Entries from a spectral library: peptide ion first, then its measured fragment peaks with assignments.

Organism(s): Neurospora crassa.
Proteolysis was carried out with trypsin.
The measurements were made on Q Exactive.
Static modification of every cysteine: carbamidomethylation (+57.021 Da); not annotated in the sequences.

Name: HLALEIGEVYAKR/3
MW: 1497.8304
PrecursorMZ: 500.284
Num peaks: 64
101.071 15
102.055 41 immonium E
104.053 24
110.072 65 immonium H
115.087 12
120.081 52
129.103 100
130.087 24
136.076 54 immonium Y
141.066 13
141.103 6
143.118 11 IG-CO internal
147.113 33
157.134 27 LA-CO internal
158.093 7 y1-NH3
159.078 6 GE-CO internal
159.092 29
169.062 6 GE-H2O internal
171.113 11 IG internal
173.129 6
175.087 6
175.119 60 y1
183.113 13
183.150 7
185.128 19 LA internal
185.165 28
187.071 13 GE internal
197.129 6
199.181 12
200.140 16 AK internal
201.087 7
201.124 19
211.145 5
212.102 12
213.160 12
215.139 14 LE-CO internal
218.150 19
223.156 22 a2
226.119 6
233.096 7
235.145 5
243.135 6 LE internal
245.113 5
251.151 39 b2
288.202 14
303.213 6 y2
304.176 13 b3-H2O
315.204 17
322.187 23 b3
323.136 15
359.172 12
374.251 26 y3
392.144 6
435.272 30 b4
537.316 64 y4
564.316 50 b5
565.312 7
587.348 10
636.386 39 y5
686.390 27
734.412 12 b7
737.385 6
765.421 5 y6
822.448 34 y7
Match probability: 0.99